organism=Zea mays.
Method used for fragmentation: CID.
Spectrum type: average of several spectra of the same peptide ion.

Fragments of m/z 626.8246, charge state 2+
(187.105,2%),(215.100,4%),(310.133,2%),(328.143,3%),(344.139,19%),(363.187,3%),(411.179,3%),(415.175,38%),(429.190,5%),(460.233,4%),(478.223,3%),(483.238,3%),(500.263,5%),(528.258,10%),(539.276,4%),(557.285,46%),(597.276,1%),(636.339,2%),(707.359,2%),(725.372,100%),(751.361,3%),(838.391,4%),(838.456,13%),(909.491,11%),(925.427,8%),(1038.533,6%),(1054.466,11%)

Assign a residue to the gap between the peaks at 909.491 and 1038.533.
The spacing of 129.042 matches glutamate (E), whose residue mass is 129.043.

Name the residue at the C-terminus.
Lysine, i.e. K.

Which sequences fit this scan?
DVEALPAPPDTK
Confidence in the match: almost certain, 99%
Could also be: none

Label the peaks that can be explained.
187.105 = a2, 215.100 = b2, 310.133 = int PPD, 344.139 = b3, 411.179 = int PPDT, 415.175 = b4, 460.233 = y4, 478.223 = int PAPPD, 500.263 = a5, 528.258 = b5, 539.276 = y5-H2O, 557.285 = y5, 707.359 = y7-H2O, 725.372 = y7, 838.456 = y8, 909.491 = y9, 1038.533 = y10

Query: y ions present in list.
y4, y5, y7, y8, y9 and y10.

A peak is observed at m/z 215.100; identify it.
For m/z 215.100, the assignment is b2: the first 2 residues (DV), charge 1+.